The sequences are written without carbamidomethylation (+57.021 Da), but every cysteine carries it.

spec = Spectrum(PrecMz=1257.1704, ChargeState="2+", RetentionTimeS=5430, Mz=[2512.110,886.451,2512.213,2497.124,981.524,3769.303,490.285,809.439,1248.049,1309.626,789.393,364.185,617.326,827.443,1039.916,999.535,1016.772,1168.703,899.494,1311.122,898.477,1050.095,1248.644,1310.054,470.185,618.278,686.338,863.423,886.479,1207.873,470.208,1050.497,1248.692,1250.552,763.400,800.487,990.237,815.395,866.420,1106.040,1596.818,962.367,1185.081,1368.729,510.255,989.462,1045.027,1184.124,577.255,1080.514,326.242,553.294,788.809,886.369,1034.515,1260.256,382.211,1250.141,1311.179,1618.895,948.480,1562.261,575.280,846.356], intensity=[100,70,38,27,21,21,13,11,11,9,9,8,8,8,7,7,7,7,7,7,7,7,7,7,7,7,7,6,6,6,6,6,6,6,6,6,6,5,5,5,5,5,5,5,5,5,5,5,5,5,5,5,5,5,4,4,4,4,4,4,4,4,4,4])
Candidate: LIVTDGDLATPAVTLFPPSTEDLK, probability 90%
PTMs: none
Calculated mass: 2512.3312 Da
Precursor neutral mass: 2512.326 Da
Identified fragments: 886.451 (y8), 981.524 (b10-H2O), 809.439 (b8-H2O), 789.393 (y7), 827.443 (b8), 999.535 (b10), 898.477 (b9), 1248.644 (precursor-NH3²⁺), 1248.692 (b13-H2O), 326.242 (b3)

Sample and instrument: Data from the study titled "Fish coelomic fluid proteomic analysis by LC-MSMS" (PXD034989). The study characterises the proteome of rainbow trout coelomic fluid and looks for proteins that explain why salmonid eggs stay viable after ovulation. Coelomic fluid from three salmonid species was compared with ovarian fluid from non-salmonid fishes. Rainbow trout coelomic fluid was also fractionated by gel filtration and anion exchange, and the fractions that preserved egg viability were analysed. Protease used: trypsin. The mass spectrometer was timsTOF Pro.